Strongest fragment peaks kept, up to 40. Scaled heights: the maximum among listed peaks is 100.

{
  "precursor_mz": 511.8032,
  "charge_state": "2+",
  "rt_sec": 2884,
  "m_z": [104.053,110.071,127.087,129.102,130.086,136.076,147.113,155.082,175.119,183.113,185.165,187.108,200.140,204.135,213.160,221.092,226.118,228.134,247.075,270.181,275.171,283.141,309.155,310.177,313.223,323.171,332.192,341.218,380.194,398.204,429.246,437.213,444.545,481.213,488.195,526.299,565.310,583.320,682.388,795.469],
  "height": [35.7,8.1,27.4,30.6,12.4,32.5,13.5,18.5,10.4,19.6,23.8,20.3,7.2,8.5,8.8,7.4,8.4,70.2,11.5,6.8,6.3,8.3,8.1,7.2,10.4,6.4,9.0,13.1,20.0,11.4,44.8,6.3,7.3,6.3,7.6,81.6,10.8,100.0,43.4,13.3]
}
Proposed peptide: AGVLVGPPGAGK
Confidence in the match: confident
Modified residues: none
Chemical formula: C46H79N13O13
Calculated mass: 1021.5920 Da
Mass error: -0.2 ppm
Intensity explained: 77%
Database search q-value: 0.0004
Source protein: Putative DNA 3'-5' helicase Rad25 (rad25, A0A6C0UW51)
Observed mass: 1021.592 Da
Order not shown by the fragments: A1-V3
Identified fragments:
147.113 y1 +K
204.135 y2 +G
275.171 y3 +A
332.192 y4 +G
429.246 y5 +P
526.299 y6 +P
583.320 y7 +G
682.388 y8 +V
795.469 y9 +L
228.134 b3 +AGV
341.218 b4 +L
129.102 y1-H2O
130.086 y1-NH3
187.108 y2-NH3
200.140 a3
313.223 a4
127.087 int. GP-CO
155.082 int. GP
185.165 int. VL-CO
213.160 int. VL
226.118 int. PGA
270.181 int. GVL
283.141 int. PGAG
309.155 int. GPPG
323.171 int. PPGA
380.194 int. PPGAG

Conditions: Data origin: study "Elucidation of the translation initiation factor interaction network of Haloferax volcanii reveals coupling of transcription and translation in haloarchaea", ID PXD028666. Species of origin: Haloferax volcanii. The sample: material: cytoplasmic extract, nickel affinity eluate; extract: His6-tag co-affinity isolation, tryptic digest. Digestion protease: trypsin. The fragmentation method was HCD, and the measurements were made on LTQ Orbitrap Velos.